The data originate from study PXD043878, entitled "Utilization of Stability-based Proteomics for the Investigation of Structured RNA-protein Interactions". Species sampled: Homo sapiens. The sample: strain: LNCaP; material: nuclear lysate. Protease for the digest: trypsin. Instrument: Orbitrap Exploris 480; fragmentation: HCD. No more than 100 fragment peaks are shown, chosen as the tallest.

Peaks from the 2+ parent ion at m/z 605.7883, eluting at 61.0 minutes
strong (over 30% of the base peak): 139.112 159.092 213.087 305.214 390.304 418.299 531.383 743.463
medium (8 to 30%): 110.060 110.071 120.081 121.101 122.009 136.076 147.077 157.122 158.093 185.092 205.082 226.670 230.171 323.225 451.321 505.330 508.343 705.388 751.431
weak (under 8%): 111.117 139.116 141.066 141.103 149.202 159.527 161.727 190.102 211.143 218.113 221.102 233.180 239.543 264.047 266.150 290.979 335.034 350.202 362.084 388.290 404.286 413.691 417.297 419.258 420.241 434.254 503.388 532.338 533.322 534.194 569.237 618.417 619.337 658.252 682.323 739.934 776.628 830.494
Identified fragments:
205.082	y2
305.214	tag ion
362.084	int PDC[+45.9877]
390.304	a1
418.299	b1
503.388	a2
531.383	b2
743.463	b4
Peptide candidates: {"[+304.2071]-IIPDC[+45.9877]NAD": "95%"}
PTMs: a TMTpro tag on the N-terminus and methylthio (MMTS) blocking on C5; Monoisotopic mass: 1209.5694 Da; Explained intensity: 33%; Species: Homo sapiens; Neutral mass: 1209.562 Da; Peptide ends: one end was not made by the enzyme; Order taken from the database: P3-D4, C5-N6, A7-D8